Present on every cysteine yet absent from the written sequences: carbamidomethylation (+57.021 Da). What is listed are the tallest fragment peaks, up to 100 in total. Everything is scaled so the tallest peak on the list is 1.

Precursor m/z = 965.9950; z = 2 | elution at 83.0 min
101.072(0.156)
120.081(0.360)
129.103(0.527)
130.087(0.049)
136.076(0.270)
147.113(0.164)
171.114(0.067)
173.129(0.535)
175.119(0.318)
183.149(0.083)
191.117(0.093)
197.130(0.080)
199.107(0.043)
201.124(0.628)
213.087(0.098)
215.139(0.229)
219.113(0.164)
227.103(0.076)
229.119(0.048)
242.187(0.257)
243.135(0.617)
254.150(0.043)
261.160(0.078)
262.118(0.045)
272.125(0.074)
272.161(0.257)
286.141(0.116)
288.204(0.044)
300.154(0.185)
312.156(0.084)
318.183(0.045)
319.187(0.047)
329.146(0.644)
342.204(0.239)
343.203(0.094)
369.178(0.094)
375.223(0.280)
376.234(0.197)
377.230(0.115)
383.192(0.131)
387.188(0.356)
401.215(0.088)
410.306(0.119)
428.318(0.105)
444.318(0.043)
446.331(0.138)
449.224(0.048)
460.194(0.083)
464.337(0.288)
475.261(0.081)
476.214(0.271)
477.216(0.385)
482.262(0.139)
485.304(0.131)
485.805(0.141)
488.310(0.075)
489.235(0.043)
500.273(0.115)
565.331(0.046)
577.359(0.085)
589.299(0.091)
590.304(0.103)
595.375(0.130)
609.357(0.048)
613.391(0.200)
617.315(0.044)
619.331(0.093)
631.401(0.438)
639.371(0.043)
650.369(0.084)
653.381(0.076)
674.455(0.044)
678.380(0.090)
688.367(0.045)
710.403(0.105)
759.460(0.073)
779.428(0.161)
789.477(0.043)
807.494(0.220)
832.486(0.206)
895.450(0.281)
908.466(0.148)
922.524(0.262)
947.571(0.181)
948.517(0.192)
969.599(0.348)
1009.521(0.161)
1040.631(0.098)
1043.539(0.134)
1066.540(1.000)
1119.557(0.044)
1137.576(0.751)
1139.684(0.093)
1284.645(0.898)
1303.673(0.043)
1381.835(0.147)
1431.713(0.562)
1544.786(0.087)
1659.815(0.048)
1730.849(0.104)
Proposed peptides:
1. TVADLFFAGTETTSTTLR | 0.99
PTMs: none | Precursor mass error: +3.7 ppm | Explained intensity: 39% | Backbone bonds with an ion: 13 of 17 | Neutral mass: 1929.975 Da
Explained peaks:
175.119	y1
288.204	y2
678.380	y6
779.428	y7
908.466	y8
1009.521	y9
1066.540	y10
1137.576	y11
1284.645	y12
1431.713	y13
1544.786	y14
1659.815	y15
1730.849	y16
201.124	b2
272.161	b3
387.188	b4
500.273	b5
1119.557	y11-H2O
254.150	b3-H2O
369.178	b4-H2O
482.262	b5-H2O
173.129	a2
286.141	internal-VAD
300.154	internal-ADL
120.081	F immonium

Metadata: This sample is of Homo sapiens origin. Sample details: material: liver tissue; method: LC-MS/MS, Q Exactive HF. Peptide fragmentation: HCD.